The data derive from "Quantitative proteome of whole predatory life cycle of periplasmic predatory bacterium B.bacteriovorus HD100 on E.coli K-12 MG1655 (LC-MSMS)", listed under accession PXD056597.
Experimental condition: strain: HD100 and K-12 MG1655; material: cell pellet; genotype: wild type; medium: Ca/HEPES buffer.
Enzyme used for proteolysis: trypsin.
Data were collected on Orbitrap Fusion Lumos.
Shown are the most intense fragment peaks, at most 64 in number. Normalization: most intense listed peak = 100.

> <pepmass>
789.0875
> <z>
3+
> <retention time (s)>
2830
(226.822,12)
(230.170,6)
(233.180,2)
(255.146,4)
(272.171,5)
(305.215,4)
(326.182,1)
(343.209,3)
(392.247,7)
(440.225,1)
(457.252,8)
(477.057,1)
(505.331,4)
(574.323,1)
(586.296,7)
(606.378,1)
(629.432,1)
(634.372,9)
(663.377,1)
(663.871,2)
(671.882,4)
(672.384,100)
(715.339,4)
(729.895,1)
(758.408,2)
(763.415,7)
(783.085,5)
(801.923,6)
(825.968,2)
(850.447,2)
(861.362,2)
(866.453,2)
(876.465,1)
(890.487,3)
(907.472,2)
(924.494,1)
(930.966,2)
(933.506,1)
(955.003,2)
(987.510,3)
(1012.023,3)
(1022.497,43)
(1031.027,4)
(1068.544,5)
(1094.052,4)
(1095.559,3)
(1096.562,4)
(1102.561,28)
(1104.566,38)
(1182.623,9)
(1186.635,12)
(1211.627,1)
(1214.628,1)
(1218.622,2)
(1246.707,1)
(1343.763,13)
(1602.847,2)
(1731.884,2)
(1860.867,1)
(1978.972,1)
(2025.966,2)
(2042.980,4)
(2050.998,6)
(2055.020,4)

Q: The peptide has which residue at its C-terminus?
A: That is arginine (R).

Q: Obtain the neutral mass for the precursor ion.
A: The value is 2364.241 Da, the product of (m/z − 1.00728) and 3.

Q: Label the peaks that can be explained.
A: 272.171: y2 +PR; 343.209: y3 +A; 457.252: y4 +N; 586.296: y5 +E; 715.339: y6 +E; 574.323: y7(2+) +K(tmtpro); 1246.707: y8 +V; 1343.763: y9 +P; 672.384: y9(2+); 729.895: y10(2+) +D; 758.408: y11(2+) +G; 1602.847: y12 +S; 801.923: y12(2+); 1731.884: y13 +E; 866.453: y13(2+); 930.966: y14(2+) +E; 987.510: y15(2+) +L; 392.247: b1 +(tmtpro)-S; 505.331: b2 +L; 634.372: b3 +E; 763.415: b4 +E; 850.447: b5 +S; 907.472: b6 +G; 1022.497: b7 +D; 1218.622: b9 +PV; 825.968: b10(2+) +K(tmtpro); 890.487: b11(2+) +E; 955.003: b12(2+) +E; 1012.023: b13(2+) +N; 255.146: y2-17; 326.182: y3-17; 440.225: y4-17; 663.377: y9-18(2+); 663.871: y9-17(2+); 606.378: a3; 783.085: precursor-18(3+); 629.432: int(PVK(tmtpro)); 305.215: intact tag

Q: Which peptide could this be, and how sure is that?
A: (tmtpro)-SLEESGDPVK(tmtpro)EENAPR
Posterior probability: 99%

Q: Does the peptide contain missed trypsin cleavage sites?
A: 1, C-terminal to K10.

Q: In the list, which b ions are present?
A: b1, b2, b3, b4, b5, b6, b7, b9, b10, b11, b12 and b13.

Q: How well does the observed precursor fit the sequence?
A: Taking 789.0879 as the calculated m/z, the error equals -0.5 ppm.

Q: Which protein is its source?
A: RNA helicase (Bd1370, Q6MN90), residues 118 to 133.